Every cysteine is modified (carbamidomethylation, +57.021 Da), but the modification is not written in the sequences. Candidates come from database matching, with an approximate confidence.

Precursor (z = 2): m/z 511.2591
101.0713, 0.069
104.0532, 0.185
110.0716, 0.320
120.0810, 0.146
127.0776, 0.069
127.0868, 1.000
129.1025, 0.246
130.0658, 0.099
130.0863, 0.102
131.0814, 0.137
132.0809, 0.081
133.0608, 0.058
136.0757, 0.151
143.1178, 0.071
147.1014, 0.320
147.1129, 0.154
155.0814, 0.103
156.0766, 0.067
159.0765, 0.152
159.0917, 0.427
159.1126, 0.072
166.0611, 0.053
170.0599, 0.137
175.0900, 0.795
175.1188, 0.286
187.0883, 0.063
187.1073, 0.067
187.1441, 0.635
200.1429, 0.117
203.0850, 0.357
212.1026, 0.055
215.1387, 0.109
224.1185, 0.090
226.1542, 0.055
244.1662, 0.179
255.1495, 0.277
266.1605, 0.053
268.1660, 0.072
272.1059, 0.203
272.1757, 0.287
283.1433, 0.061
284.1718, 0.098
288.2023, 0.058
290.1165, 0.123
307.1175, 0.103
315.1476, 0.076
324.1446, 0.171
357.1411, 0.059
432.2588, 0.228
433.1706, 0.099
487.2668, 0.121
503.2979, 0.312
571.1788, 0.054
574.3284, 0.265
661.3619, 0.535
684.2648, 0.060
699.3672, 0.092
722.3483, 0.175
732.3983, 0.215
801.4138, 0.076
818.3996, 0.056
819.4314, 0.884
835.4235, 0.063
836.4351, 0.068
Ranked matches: {"AMSASAAGSLR": "firm"}
Mods: none
Chemical formula: C40H72N14O15S
Calculated monoisotopic mass: 1020.5022 Da
Error: +1.4 ppm
Protein: Uncharacterized protein (CHLRE_17g732150v5, A8JFD9)
Taxon: Chlamydomonas reinhardtii
Measured neutral mass: 1020.504 Da
Order taken from the database: A1-M2, G8-S9
Fragment ions:
175.1188 → y1
288.2023 → y2
432.2588 → y4
503.2979 → y5
574.3284 → y6
661.3619 → y7
732.3983 → y8
819.4314 → y9
203.0850 → b2
290.1165 → b3
801.4138 → y9-H2O
272.1059 → b3-H2O
175.0900 → a2
104.0532 → imm(M)

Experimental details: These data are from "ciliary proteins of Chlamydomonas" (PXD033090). In terms of species, the sample is from Chlamydomonas reinhardtii. Conditions of this sample: strain: 21gr (CC-1690, mt+); genotype: wild type; material: cilia. Proteolytic enzyme: trypsin. Note that the data were acquired on Q Exactive HF with HCD fragmentation.